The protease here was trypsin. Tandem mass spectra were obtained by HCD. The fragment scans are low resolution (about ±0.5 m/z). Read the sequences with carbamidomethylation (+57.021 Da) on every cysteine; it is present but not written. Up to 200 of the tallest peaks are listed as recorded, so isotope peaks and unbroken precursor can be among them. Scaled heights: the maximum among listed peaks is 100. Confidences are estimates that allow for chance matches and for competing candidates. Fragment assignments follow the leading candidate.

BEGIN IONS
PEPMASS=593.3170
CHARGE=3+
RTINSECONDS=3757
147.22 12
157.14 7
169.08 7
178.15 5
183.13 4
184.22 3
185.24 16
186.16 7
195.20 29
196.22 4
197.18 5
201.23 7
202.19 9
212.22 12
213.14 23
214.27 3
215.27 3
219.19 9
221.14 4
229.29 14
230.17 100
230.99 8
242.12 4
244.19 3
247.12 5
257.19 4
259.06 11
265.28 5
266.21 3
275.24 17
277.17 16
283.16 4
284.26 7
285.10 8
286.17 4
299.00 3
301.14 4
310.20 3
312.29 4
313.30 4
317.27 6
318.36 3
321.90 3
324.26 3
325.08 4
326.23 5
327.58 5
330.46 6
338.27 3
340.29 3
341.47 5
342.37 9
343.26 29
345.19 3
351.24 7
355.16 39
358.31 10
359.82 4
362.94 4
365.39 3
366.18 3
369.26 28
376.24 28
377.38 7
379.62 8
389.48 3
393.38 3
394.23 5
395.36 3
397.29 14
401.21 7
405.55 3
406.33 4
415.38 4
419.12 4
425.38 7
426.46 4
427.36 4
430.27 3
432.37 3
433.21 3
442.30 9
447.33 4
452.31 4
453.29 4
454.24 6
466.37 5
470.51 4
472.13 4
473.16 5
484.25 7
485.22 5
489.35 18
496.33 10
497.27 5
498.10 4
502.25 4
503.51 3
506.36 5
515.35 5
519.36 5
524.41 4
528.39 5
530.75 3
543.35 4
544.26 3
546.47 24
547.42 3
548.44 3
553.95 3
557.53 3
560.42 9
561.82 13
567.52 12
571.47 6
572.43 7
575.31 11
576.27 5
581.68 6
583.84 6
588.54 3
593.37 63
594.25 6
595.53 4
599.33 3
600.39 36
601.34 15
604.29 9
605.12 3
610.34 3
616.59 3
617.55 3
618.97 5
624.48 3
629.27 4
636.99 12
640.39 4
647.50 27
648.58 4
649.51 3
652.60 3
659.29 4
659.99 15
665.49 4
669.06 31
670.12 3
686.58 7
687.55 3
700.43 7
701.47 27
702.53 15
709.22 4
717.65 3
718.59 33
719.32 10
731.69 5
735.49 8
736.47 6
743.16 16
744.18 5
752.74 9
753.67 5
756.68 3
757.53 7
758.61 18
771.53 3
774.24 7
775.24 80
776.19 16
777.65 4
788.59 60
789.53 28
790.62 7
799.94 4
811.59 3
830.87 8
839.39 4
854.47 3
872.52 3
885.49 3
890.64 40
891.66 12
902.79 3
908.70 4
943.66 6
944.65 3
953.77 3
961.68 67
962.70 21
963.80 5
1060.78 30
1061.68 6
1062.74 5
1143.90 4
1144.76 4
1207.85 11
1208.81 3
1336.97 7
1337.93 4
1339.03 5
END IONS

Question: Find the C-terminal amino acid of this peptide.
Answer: Lysine, i.e. K.

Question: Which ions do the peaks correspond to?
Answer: 147.22 y1 | 275.24 y2 | 376.24 y3 | 489.35 y4 | 546.47 y5 | 647.50 y6 | 890.64 y8 | 961.68 y9 | 1060.78 y10 | 1207.85 y11 | 604.29 y11++ | 669.06 y12++ | 718.59 y13++ | 775.24 y14++ | 230.17 b2 | 343.26 b3 | 442.30 b4 | 571.47 b5 | 752.74 b14++ | 358.31 y3-H2O | 758.61 y7-NH3 | 659.99 y12-H2O++ | 212.22 b2-H2O | 213.14 b2-NH3 | 701.47 b6-NH3 | 202.19 a2 | 377.38 y3 iso1 | 547.42 y5 iso1 | 648.58 y6 iso1 | 702.53 b6-NH3 iso1 | 891.66 y8 iso1 | 962.70 y9 iso1 | 1061.68 y10 iso1 | 1208.81 y11 iso1

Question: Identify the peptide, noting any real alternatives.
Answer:
1) TQLVEM(ox)VADQTGLTKK (confidence 0.99)

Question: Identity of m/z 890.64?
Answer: The signal at m/z 890.64 corresponds to y8, namely the last 8 residues (DQTGLTKK), charge 1+.

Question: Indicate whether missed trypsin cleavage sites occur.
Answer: The sequence shows 1: after K15.